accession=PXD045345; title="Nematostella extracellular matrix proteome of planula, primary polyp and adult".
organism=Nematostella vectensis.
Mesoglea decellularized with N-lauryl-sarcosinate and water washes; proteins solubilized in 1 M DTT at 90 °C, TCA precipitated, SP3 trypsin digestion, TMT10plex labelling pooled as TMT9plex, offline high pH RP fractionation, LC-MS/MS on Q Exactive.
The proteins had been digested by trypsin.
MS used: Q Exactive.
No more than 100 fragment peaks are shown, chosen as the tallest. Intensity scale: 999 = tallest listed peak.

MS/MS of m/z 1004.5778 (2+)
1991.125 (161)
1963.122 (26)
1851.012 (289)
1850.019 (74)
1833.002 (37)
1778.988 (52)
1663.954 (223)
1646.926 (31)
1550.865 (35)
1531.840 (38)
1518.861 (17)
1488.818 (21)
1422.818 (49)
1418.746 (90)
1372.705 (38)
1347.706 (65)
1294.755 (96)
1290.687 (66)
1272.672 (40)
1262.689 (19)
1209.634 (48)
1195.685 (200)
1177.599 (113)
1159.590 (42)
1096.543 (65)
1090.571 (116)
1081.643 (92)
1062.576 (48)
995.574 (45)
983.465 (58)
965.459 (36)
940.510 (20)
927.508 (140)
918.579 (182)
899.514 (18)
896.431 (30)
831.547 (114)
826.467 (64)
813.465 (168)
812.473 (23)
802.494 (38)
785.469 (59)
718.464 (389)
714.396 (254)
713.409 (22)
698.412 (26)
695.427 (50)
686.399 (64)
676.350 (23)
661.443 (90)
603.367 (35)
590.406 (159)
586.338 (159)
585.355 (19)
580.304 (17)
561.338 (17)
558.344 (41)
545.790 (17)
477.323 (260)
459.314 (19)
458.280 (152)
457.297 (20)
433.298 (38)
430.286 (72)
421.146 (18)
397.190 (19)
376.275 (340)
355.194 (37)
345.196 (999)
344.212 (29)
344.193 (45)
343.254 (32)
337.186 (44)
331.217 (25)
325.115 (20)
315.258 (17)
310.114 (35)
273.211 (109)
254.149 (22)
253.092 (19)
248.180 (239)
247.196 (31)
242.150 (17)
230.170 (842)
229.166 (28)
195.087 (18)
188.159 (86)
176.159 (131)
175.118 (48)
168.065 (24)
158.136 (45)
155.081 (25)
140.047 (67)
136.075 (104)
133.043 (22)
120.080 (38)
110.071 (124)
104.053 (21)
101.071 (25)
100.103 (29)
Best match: (+229.16)-N(+0.98)LQQVNYSIGALTK(+229.16), probability 0.99
Modified residues: a TMT 6/10/11-plex tag on the N-terminus, deamidation on N1 and a TMT 6/10/11-plex tag on K14
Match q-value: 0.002
Neutral mass: 2007.141 Da
Peak annotations: Q immonium at 101.071; Y immonium at 136.075; tag ion at 230.170; internal-LQ at 242.150; b1+ at 345.196; y1+ at 376.275; a2+ at 430.286; b2+ at 458.280; y2-H2O+ at 459.314; y2+ at 477.323; a3+ at 558.344; b3+ at 586.338; y3+ at 590.406; y4+ at 661.443; a4+ at 686.399; b4+ at 714.396; y5+ at 718.464; a5+ at 785.469; b5+ at 813.465; y6+ at 831.547; a6+ at 899.514; y7+ at 918.579; b6+ at 927.508; p-H2O++ at 995.574; a7+ at 1062.576; y8+ at 1081.643; b7+ at 1090.571; b8-H2O+ at 1159.590; b8+ at 1177.599; y9+ at 1195.685; a9+ at 1262.689; b9-H2O+ at 1272.672; b9+ at 1290.687; y10+ at 1294.755; b10+ at 1347.706; b11+ at 1418.746; y11+ at 1422.818; b12+ at 1531.840; y12+ at 1550.865; y13-NH3+ at 1646.926; y13+ at 1663.954